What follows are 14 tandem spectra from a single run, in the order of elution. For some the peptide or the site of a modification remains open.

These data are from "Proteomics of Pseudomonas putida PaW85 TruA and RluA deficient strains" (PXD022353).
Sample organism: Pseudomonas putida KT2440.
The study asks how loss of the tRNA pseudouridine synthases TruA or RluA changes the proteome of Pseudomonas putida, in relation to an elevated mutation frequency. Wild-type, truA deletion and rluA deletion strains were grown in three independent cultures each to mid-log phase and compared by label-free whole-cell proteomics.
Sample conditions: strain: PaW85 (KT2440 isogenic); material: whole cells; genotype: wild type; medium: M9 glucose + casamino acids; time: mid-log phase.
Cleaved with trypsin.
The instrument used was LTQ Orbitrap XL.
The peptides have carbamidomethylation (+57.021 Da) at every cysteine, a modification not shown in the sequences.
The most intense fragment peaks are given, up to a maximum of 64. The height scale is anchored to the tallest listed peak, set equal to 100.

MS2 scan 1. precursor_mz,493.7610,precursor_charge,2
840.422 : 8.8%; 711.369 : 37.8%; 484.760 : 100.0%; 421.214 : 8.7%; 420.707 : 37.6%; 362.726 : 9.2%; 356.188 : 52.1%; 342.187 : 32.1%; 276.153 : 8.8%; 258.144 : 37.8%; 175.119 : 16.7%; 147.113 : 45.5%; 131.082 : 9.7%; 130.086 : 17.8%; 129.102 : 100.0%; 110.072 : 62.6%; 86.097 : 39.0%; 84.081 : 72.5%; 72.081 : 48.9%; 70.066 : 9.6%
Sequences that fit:
1. VRNFGHEK - 0.15
2. KPDAADIEK - 0.15
Neutral mass: 985.507 Da
Fragment matches, taking the likeliest candidate: 72.08 -> Imm-V; 84.08 -> Imm-K-NH3; 110.07 -> Imm-H; 129.10 -> y1-H2O; 130.09 -> y1-NH3; 147.11 -> y1; 258.14 -> y2-H2O; 276.15 -> y2; 356.19 -> b6++; 420.71 -> b7++; 484.76 -> prec-H2O++; 711.37 -> b6; 840.42 -> b7

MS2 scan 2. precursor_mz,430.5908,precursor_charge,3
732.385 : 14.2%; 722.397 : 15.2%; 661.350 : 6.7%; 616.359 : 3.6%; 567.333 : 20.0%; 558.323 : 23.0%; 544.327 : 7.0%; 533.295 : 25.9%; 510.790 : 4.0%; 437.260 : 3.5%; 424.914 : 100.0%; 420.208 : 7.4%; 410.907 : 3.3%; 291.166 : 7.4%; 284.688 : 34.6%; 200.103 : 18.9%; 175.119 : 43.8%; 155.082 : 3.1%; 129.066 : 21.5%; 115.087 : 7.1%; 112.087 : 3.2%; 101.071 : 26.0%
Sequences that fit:
1. RLAARPAHIER - 0.65
2. RLAARPAHLER - 0.10
Neutral mass: 1288.751 Da
Fragment matches, taking the likeliest candidate: 112.09 -> Imm-R-NH3; 175.12 -> y1; 284.69 -> b5++; 424.91 -> prec-NH3+++; 437.26 -> b8++; 510.79 -> y9++; 558.32 -> b10++; 567.33 -> y10++; 722.40 -> y6

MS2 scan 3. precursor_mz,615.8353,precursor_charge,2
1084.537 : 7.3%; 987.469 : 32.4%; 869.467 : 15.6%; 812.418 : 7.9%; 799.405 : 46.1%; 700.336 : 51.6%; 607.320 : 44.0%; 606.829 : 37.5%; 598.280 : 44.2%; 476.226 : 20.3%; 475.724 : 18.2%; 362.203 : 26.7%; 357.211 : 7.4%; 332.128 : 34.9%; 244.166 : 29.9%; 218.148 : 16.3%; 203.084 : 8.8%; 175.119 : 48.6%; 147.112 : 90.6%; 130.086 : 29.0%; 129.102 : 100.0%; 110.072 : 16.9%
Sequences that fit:
1. FTLNQHVFPK - 0.40
2. AVRPTNVMGGTK - 0.15
3. FTINQHVFPK - 0.05
Neutral mass: 1229.656 Da
Fragment matches, taking the likeliest candidate: 110.07 -> Imm-H; 129.10 -> y1-H2O; 130.09 -> y1-NH3; 147.11 -> y1; 244.17 -> y2; 362.20 -> b3; 606.83 -> prec-H2O++; 607.32 -> prec-NH3++; 869.47 -> y7; 1084.54 -> b9

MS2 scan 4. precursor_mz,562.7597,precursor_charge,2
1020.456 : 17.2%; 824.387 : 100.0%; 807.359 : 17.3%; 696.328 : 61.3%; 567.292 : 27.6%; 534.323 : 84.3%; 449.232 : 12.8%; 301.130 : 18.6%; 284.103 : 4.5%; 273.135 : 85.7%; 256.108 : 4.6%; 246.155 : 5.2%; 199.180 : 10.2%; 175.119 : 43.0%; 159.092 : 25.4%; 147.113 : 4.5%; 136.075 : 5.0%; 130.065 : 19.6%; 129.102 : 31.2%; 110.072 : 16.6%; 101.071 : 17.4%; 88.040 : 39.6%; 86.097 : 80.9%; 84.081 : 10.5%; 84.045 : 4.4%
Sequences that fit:
1. NWQETYQR - 0.90
Elemental formula: C49H69N15O16
Precursor mass error: +0.2 ppm
Matched intensity: 55%
Neutral mass: 1123.505 Da
Fragment matches: 84.05 -> Imm-E-H2O; 101.07 -> Imm-Q; 136.08 -> Imm-Y; 159.09 -> Imm-W; 175.12 -> y1; 273.14 -> a2; 284.10 -> b2-NH3; 301.13 -> b2; 567.29 -> y4; 696.33 -> y5; 807.36 -> y6-NH3; 824.39 -> y6

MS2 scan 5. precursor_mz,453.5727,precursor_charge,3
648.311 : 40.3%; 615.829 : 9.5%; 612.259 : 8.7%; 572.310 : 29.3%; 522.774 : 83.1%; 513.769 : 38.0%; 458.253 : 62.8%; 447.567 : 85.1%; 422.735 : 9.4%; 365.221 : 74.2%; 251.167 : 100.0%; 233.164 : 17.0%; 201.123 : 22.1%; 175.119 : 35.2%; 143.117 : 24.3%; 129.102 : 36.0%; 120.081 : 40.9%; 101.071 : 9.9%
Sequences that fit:
1. QSVEKDLAANQR - 0.65
Neutral mass: 1357.696 Da
Fragment matches: 101.07 -> a1; 175.12 -> y1; 447.57 -> prec-H2O+++; 458.25 -> y8++; 513.77 -> y9-H2O++; 522.77 -> y9++; 572.31 -> b5; 615.83 -> y11++

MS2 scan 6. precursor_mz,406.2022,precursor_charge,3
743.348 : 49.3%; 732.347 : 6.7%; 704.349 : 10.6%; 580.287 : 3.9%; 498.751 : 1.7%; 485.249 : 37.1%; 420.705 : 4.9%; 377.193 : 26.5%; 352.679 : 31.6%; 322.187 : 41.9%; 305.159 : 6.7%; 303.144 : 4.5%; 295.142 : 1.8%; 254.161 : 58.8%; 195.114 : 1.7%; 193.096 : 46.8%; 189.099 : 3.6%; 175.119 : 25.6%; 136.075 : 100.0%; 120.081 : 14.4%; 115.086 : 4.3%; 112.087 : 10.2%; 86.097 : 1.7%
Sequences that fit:
1. GYREGDAGVHR - 0.25
Neutral mass: 1215.585 Da
Fragment matches: 112.09 -> Imm-R-NH3; 136.08 -> Imm-Y; 175.12 -> y1; 189.10 -> b3++; 193.10 -> a2; 377.19 -> b3; 420.71 -> y8++; 498.75 -> y9++; 580.29 -> y10++

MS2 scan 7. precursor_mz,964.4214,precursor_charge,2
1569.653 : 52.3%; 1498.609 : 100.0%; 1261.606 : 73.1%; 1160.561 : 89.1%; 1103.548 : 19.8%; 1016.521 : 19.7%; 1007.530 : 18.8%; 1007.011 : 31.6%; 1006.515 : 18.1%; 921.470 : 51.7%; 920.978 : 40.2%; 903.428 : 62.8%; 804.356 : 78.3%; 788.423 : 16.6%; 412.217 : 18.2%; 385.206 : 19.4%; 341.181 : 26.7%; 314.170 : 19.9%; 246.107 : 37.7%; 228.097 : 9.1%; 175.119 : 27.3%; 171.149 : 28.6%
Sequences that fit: not identified
Neutral mass: 1926.828 Da

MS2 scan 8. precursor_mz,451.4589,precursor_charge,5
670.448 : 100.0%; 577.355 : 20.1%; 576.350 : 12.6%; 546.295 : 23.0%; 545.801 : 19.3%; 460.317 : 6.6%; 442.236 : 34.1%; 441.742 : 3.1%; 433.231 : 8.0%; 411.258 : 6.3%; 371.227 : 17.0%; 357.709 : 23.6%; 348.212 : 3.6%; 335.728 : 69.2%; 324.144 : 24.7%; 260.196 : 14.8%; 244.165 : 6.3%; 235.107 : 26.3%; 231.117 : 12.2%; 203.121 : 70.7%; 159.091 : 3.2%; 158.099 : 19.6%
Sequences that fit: unassigned
Neutral mass: 2252.258 Da

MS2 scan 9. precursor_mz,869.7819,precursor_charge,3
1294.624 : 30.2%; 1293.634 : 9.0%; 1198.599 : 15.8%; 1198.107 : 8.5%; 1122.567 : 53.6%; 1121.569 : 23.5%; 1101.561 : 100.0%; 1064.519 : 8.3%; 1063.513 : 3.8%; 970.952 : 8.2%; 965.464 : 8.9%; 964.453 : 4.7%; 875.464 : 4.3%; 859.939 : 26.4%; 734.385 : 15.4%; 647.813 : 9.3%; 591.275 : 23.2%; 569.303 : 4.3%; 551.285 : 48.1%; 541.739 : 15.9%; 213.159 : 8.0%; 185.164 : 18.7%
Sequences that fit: no confident match
Neutral mass: 2606.324 Da

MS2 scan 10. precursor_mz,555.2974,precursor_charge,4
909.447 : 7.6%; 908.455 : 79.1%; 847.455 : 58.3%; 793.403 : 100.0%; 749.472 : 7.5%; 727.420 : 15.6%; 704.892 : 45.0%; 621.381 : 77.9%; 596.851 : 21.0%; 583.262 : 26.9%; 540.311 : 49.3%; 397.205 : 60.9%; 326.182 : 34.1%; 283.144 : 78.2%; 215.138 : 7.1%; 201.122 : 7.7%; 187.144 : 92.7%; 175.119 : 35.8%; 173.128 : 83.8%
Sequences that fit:
1. YFTIGEVSELCAVKPHVLR - 0.90
Elemental formula: C101H160N26O28S
Precursor mass error: -0.5 ppm
Matched intensity: 53%
Neutral mass: 2217.160 Da
Fragment matches: 175.12 -> y1; 187.14 -> internal TI-CO; 215.14 -> internal TI; 283.14 -> a2; 540.31 -> y9++; 596.85 -> y10++; 621.38 -> y5; 704.89 -> y12++; 749.47 -> y6; 847.46 -> y15++

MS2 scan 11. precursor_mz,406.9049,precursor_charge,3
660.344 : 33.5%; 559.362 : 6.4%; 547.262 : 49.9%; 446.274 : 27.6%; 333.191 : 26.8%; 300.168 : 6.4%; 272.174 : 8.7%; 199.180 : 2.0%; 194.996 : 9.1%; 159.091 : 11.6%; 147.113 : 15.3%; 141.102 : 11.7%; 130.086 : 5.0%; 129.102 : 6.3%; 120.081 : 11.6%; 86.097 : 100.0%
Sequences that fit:
1. ARFGDLILWK - 0.95
Elemental formula: C59H91N15O13
Precursor mass error: +0.6 ppm
Matched intensity: 93%
Neutral mass: 1217.693 Da
Fragment matches: 86.10 -> Imm-L/I; 120.08 -> Imm-F; 129.10 -> y1-H2O; 130.09 -> y1-NH3; 147.11 -> y1; 159.09 -> Imm-W; 272.17 -> internal LW-CO; 300.17 -> internal LW; 333.19 -> y2; 446.27 -> y3; 547.26 -> b5; 559.36 -> y4; 660.34 -> b6

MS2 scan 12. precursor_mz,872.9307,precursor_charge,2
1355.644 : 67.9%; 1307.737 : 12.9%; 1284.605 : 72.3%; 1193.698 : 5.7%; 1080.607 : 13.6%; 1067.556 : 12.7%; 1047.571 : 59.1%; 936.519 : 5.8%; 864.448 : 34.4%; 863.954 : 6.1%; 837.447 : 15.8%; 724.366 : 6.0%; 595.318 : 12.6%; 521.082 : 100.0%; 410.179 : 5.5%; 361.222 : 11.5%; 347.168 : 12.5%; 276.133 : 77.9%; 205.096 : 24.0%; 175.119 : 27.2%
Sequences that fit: not identified
Neutral mass: 1743.847 Da

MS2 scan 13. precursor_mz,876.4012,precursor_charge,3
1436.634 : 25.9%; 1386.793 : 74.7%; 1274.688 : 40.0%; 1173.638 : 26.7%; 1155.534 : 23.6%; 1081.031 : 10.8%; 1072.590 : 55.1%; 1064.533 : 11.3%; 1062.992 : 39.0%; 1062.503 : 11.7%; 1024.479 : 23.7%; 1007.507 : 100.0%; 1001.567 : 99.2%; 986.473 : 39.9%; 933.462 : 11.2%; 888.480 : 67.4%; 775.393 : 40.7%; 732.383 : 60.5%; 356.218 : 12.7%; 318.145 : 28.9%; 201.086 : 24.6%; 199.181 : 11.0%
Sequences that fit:
1. GPYWEEGMKLGYQDTGSWTFFK - 0.60
Neutral mass: 2626.182 Da
Fragment matches: 318.15 -> b3; 933.46 -> y16++; 1062.50 -> y18++; 1155.53 -> y19++; 1436.63 -> y12

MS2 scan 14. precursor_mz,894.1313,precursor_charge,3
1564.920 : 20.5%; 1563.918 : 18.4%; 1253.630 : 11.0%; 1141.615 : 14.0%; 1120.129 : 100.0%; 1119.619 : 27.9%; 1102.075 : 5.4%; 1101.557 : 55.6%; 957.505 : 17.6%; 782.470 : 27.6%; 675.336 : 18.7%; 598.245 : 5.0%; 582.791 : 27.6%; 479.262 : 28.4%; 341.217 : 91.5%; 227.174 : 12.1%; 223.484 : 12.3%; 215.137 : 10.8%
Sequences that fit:
1. TLTDREQLIALFDLWDRDFGQK - 0.60
Neutral mass: 2679.372 Da
Fragment matches: 215.14 -> b2; 479.26 -> y4; 582.79 -> y9++; 957.51 -> b8; 1101.56 -> b18++; 1141.62 -> b10